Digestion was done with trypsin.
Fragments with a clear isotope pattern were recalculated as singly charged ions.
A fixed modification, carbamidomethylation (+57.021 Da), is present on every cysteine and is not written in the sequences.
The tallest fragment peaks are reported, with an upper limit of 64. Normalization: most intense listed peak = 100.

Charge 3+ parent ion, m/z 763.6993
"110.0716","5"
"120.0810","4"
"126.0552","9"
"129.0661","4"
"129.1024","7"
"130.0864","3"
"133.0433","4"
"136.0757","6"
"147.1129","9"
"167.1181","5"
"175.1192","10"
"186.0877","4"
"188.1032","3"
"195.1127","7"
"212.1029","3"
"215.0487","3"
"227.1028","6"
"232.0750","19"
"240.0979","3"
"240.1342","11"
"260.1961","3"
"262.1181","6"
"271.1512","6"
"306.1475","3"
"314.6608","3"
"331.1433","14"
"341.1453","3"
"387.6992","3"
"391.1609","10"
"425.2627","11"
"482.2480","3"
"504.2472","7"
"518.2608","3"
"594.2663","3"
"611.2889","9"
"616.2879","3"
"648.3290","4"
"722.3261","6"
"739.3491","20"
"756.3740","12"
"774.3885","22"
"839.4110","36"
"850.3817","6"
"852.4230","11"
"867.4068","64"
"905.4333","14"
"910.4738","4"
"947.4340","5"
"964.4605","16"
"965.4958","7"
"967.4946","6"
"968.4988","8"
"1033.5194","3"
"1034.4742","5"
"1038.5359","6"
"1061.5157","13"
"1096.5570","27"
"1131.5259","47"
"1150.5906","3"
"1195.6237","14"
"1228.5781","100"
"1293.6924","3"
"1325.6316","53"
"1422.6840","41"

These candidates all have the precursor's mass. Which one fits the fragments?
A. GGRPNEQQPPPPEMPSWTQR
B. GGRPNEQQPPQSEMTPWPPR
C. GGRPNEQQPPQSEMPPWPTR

Answer: A (GGRPNEQQPPPPEMPSWTQR). Totals of matched b and y ions: 17 for A, 12 for B and 12 for C.

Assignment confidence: 99%
Fragment annotation:
1228.5781	y10
867.4068	b8
1325.6316	y11
1131.5259	y9
1422.6840	y12
839.4110	a8
774.3885	y6
739.3491	b7
964.4605	b9
905.4333	y7
1061.5157	b10
756.3740	y6-H2O
175.1192	y1
611.2889	b6
195.1127	int. PP
722.3261	b7-NH3
271.1512	b3
227.1028	int. PE
947.4340	b9-NH3
167.1181	int. PP-CO
1034.4742	y8
594.2663	b6-NH3
306.1475	b6^2
1033.5194	a10
341.1453	int. PNE
387.6992	y6^2
212.1029	int. PN
518.2608	int. PPPPE
482.2480	b5